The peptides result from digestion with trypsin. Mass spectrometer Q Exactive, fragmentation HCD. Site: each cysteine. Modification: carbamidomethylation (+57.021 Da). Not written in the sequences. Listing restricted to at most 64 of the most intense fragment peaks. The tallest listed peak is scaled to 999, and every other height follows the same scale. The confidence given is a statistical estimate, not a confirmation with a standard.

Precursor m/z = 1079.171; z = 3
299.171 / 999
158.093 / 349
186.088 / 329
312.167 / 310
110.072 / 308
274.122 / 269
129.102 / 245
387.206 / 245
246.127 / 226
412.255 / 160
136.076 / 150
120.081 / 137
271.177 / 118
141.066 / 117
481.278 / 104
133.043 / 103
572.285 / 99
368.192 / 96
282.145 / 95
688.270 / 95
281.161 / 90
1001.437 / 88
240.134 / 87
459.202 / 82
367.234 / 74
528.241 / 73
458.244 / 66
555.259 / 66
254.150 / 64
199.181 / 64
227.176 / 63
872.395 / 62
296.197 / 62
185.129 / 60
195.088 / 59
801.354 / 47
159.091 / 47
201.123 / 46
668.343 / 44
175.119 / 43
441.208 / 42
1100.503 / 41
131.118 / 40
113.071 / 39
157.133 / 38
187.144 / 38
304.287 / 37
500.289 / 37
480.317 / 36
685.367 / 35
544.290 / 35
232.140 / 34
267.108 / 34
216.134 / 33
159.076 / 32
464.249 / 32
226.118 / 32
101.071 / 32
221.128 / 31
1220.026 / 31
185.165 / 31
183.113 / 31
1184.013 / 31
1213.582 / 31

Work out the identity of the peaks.
y3 +HGV = 312.167 | y4 +E = 441.208 | y5 +S = 528.241 | y6 +C = 688.270 | y7 +L = 801.354 | y8 +A = 872.395 | y9 +E = 1001.437 | y10 +V = 1100.503 | y11 +L = 1213.582 | y21^2 = 1184.013 | b2 +NA = 186.088 | b3 +L = 299.171 | b4 +L = 412.255 | b5 +C = 572.285 | b6 +I = 685.367 | b3-H2O = 281.161 | b3-NH3 = 282.145 | b5-NH3 = 555.259 | b6-NH3 = 668.343 | a2 = 158.093 | a3 = 271.177 | a5 = 544.290 | int(AL-CO) = 157.133 | int(AL) = 185.129 | int(HG) = 195.088 | int(LL-CO) = 199.181 | int(SK) = 216.134 | int(LL) = 227.176 | int(LC-CO) = 246.127 | int(EH) = 267.108 | int(LC) = 274.122 | int(LLC) = 387.206 | int(ALLC) = 458.244 | int(LLCI) = 500.289 | immonium H = 110.072 | immonium C(cam) = 133.043 | immonium Y = 136.076

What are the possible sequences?
* NALLCILANDCDEAAYSKLVEALCSEHGV, very high

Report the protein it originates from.
40S ribosomal protein S12 (BOX15_Mlig006428g1, A0A267FMV0), residues 64 to 92 (not unique: other genes encoding it, 3).